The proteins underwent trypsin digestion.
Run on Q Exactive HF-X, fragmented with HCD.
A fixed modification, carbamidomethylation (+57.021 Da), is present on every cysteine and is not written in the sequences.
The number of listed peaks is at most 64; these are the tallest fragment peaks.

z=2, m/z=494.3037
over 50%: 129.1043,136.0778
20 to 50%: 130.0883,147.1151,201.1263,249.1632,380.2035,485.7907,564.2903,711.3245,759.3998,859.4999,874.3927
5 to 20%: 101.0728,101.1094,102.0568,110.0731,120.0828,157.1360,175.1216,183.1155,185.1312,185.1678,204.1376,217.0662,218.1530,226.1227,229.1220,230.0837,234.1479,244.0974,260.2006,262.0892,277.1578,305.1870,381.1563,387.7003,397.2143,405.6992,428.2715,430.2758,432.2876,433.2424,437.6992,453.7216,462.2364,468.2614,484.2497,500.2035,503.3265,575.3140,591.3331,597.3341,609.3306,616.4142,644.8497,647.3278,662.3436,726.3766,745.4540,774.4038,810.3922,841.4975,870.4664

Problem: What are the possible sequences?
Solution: KNEIATLAK
Probability: 99%

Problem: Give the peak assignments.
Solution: [(101.1094, "a1"), (102.0568, "immonium E"), (129.1043, "y1-18"), (130.0883, "y1-17"), (147.1151, "y1"), (201.1263, "y2-17"), (218.1530, "y2"), (226.1227, "b2-17"), (432.2876, "y4"), (485.7907, "precursor-17^2"), (503.3265, "y5"), (616.4142, "y6"), (745.4540, "y7"), (841.4975, "b8"), (859.4999, "y8")]

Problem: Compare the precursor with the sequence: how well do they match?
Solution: From the calculated m/z, 494.2953, an error of +17.0 ppm follows.

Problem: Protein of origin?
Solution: Chromosome partition protein Smc (smc, A0A2X0QQ28, Brochothrix thermosphacta), residues 676 to 684.

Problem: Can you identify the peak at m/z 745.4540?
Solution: What appears at m/z 745.4540 is y7, namely the last 7 residues (EIATLAK), charge 1+.